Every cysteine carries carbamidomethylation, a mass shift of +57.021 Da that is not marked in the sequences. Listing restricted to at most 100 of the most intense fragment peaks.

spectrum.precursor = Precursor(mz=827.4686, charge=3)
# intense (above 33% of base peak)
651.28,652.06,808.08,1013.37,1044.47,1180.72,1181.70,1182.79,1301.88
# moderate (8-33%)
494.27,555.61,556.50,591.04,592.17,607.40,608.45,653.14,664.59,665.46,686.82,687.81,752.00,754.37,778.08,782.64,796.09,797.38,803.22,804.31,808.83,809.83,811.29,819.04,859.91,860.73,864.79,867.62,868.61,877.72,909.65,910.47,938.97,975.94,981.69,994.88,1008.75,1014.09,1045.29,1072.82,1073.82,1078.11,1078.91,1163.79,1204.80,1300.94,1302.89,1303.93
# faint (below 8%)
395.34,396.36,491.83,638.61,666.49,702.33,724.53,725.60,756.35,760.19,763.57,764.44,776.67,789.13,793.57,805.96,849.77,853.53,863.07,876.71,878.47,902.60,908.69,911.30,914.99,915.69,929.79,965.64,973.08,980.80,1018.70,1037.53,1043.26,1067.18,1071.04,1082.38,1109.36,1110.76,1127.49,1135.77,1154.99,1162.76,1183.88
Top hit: EVVEPVTILEAPPMVIVGIVGYR, 0.99
Modified residues: none
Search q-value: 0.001
Fragment matches: 651.28: y12^2 | 1180.72: b11 | 664.59: y6 | 867.62: b8 | 591.04: b11^2 | 1300.94: y12 | 803.22: b15^2 | 859.91: b16^2 | 686.82: y13^2 | 607.40: y5 | 494.27: y4 | 754.37: b7 | 1162.76: b11-H2O | 876.71: y8 | 395.34: y3 | 980.80: b9 | 763.57: y7

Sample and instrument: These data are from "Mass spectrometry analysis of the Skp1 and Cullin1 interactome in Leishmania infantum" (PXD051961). The biological source of the sample is Leishmania infantum. Promastigote NP-40 lysates (20 mg protein) immunoprecipitated with anti-myc beads, on-bead trypsin digestion, C18 StageTip desalting; EASY-nLC PicoFrit C18 65 min gradient, Orbitrap Velos DDA top20 CID; Proteome Discoverer/Sequest. The sample: material: promastigote cells; genotype: parental Cas9 T7 (untagged control); treatment: anti-myc pull-down, no bait (control); extract: anti-myc immunoprecipitate, on-bead tryptic digest. Peptides were produced with trypsin as the protease. How were the spectra acquired? On LTQ Orbitrap Velos, using CID. The fragment scans are low resolution (about ±0.5 m/z).